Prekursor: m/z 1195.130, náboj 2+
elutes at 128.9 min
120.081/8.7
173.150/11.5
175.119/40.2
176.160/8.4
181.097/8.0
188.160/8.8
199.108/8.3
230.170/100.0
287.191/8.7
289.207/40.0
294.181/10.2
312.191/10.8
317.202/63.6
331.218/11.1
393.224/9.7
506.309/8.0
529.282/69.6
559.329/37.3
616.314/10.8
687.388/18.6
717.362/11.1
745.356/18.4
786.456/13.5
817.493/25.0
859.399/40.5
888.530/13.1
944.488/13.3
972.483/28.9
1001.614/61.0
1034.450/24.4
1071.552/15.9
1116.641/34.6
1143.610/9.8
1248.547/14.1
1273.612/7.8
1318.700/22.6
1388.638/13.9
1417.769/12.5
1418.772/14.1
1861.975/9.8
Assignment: [TMT6plex]-SPDSENLVSDDLAPTLLAFR
Probability correct: 99%
Formula: C102[13C]4H170N25[15N]O36
Calculated monoisotopic mass: 2388.2376 Da
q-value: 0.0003
From protein: Cardiomyopathy-associated protein 5 (Cmya5, Q70KF4)
Residues: 1629-1648
Assignments:
120.081/8.7 [immonium F]
173.150/11.5 [none]
175.119/40.2 [y1]
176.160/8.4 [none]
181.097/8.0 [internal-PT-H2O]
188.160/8.8 [none]
199.108/8.3 [internal-PT]
230.170/100.0 [tag ion]
287.191/8.7 [none]
289.207/40.0 [a1]
294.181/10.2 [internal-PTL-H2O]
312.191/10.8 [internal-PTL]
317.202/63.6 [b1]
331.218/11.1 [none]
393.224/9.7 [y3]
506.309/8.0 [y4]
529.282/69.6 [b3]
559.329/37.3 [none]
616.314/10.8 [b4]
687.388/18.6 [none]
717.362/11.1 [a5]
745.356/18.4 [b5]
786.456/13.5 [none]
817.493/25.0 [y7]
859.399/40.5 [b6]
888.530/13.1 [y8]
944.488/13.3 [a7]
972.483/28.9 [b7]
1001.614/61.0 [y9]
1034.450/24.4 [none]
1071.552/15.9 [b8]
1116.641/34.6 [y10]
1143.610/9.8 [none]
1248.547/14.1 [none]
1273.612/7.8 [b10]
1318.700/22.6 [y12]
1388.638/13.9 [b11]
1417.769/12.5 [y13]
1418.772/14.1 [y13 M+1]
1861.975/9.8 [none]

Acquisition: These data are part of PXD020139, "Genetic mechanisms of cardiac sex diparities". The biological material was derived from Mus musculus. Recorded for this sample: material: heart; mixed conditions: sexes and strains or genotypes in one TMT set; fraction: 3. The sample was digested using trypsin. Fragmentation was carried out by HCD, with Q Exactive HF as the instrument.